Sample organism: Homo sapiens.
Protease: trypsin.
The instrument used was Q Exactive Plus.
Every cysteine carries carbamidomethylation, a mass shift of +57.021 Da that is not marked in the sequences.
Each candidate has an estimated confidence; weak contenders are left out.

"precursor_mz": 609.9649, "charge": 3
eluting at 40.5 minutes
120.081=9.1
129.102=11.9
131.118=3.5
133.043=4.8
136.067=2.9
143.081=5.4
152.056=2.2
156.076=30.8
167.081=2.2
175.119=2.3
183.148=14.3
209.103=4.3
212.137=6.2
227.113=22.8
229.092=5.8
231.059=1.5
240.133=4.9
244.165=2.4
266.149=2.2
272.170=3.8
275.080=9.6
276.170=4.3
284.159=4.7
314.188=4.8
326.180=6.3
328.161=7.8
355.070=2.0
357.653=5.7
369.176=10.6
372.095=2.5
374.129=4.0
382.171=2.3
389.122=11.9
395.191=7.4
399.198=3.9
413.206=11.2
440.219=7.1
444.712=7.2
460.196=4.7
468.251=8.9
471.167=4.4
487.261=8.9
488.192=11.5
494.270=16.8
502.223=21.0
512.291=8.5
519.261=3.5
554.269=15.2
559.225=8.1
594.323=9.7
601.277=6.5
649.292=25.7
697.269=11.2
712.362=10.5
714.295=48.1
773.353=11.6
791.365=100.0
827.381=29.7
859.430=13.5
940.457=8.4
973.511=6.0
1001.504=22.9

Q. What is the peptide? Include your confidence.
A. AAFKGDSGGPLLCNNVAH, 0.99

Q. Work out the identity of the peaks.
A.
b9	791.365
y6	714.295
y1	156.076
y7	827.381
b11	1001.504
y2	227.113
y5	554.269
int(CNN)	389.122
b9-H2O	773.353
int(CNNV)	488.192
y6-NH3	697.269
int(CN)	275.080
imm. F	120.081
y8	940.457
int(NNV)	328.161
b10^2	444.712
y4	440.219
y3	326.180
a11	973.511
int(NN)	229.092
y6^2	357.653
b2	143.081
imm. C(cam)	133.043
int(FK)	276.170
y2-H2O	209.103
int(NNVA)	399.198
y9^2	519.261

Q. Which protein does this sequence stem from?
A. Cathepsin G (CTSG, P08311), residues 195 to 212.

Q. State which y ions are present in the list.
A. y1, y2, y3, y4, y5, y6, y7, y8 and y9.

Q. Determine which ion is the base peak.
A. The ion at m/z 791.365 is b9, corresponding to the first 9 residues (AAFKGDSGG), charge 1+.

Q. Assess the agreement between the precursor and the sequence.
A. m/z (calc) = 609.9651; error = -0.3 ppm.